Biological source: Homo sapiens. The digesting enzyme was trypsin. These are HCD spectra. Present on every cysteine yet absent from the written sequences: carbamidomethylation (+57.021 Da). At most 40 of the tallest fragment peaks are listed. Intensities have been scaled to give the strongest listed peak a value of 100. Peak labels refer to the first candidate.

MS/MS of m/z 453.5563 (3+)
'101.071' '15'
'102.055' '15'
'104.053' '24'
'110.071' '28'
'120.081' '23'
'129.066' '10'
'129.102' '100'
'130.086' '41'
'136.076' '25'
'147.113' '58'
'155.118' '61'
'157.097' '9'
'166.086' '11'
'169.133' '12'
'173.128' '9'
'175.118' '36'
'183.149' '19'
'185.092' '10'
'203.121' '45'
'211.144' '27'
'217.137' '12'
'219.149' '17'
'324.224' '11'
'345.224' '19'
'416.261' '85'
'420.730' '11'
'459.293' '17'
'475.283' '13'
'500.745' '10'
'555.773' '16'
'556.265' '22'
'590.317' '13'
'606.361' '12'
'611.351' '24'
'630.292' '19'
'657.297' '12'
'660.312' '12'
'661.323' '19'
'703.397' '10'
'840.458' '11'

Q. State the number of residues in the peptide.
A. Number of residues: 12.

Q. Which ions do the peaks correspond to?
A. 129.102 = y1-H2O, 147.113 = y1, 203.121 = a2, 130.086 = y1-NH3, 110.071 = H immonium, 104.053 = M immonium, 556.265 = y10-NH3++, 630.292 = y11++, 555.773 = y10-H2O++, 101.071 = Q immonium, 475.283 = y5, 590.317 = y6, 840.458 = y8, 420.730 = y8++, 500.745 = y9++, 703.397 = y7

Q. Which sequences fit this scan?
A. VMQCHLN[Deamidated]GATVK
Match probability: 99%
Next best: n/a

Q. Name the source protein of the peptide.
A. Cilia- and flagella-associated protein 206 (CFAP206, Q8IYR0), residues 365 to 376.

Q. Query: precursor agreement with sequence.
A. We calculate m/z 453.5567, so the error is -0.9 ppm.

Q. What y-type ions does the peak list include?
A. y1, y5, y6, y7, y8, y9 and y11.

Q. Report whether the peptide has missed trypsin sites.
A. No, none.